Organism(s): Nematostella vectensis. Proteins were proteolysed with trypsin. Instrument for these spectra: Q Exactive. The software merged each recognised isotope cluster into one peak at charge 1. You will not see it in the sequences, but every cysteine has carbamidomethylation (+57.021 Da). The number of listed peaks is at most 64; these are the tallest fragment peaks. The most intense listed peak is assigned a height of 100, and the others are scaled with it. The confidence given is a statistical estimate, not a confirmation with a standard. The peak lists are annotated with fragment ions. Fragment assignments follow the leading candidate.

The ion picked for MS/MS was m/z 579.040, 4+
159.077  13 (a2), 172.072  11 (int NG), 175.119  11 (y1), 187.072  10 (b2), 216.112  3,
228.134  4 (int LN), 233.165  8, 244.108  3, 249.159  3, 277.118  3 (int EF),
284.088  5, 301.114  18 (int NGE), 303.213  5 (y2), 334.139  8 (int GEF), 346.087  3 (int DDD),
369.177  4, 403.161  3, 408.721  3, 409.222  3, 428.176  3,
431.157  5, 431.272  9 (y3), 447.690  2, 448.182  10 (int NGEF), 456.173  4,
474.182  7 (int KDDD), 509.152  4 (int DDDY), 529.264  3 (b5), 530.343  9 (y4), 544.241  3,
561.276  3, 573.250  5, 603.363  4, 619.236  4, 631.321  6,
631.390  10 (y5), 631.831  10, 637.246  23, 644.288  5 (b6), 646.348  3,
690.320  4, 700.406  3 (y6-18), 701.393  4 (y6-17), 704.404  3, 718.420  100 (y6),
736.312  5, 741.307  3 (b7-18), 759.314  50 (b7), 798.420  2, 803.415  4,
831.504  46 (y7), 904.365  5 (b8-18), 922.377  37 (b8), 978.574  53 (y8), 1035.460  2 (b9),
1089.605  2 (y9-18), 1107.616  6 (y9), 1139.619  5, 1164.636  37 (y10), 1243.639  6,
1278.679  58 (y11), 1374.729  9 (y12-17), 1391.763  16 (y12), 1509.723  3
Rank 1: DAVKDDDYLNGEFISTVQKR
How sure: 99%
Not ruled out: none
Intensity explained: 80%; Backbone bonds with an ion: 16 of 19; Observed mass: 2312.131 Da; Residues the ladder does not order: D1-A2, V3-D5